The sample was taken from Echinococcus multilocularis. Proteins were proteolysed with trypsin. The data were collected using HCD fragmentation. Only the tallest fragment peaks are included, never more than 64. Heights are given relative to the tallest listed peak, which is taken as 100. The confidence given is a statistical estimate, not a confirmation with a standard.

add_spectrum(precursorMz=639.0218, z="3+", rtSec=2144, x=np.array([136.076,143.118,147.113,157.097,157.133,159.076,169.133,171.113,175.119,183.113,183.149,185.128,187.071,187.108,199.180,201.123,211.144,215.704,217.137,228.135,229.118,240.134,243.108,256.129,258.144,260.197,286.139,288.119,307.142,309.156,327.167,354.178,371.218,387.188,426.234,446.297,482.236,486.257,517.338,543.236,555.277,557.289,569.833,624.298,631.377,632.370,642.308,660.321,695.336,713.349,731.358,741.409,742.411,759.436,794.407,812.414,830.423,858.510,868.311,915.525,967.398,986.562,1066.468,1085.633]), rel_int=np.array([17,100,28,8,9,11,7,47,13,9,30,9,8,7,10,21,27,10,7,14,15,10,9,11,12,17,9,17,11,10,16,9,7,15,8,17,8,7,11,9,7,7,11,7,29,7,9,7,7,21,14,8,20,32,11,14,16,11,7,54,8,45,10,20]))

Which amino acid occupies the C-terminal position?
That is lysine (K).

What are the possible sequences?
1. AVSSVTGEVVAGVQNASVIK (prob. 99%)

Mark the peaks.
143.12 = a2, 147.11 = y1, 157.10 = GV internal, 159.08 = TG internal, 171.11 = b2, 183.11 = VT-H2O internal, 187.07 = GE internal, 187.11 = VS internal, 201.12 = VT internal, 228.14 = VQ internal, 229.12 = EV internal, 240.13 = b3-H2O, 243.11 = QN internal, 258.14 = b3, 260.20 = y2, 286.14 = GEV internal, 288.12 = TGE internal, 327.17 = b4-H2O, 371.22 = y7-H2O++, 387.19 = VTGE internal, 426.23 = b5-H2O, 446.30 = y4, 517.34 = y5, 631.38 = y6, 713.35 = b8-H2O, 731.36 = b8, 742.41 = y7-NH3, 759.44 = y7, 812.41 = b9-H2O, 830.42 = b9, 858.51 = y8, 915.53 = y9, 986.56 = y10, 1085.63 = y11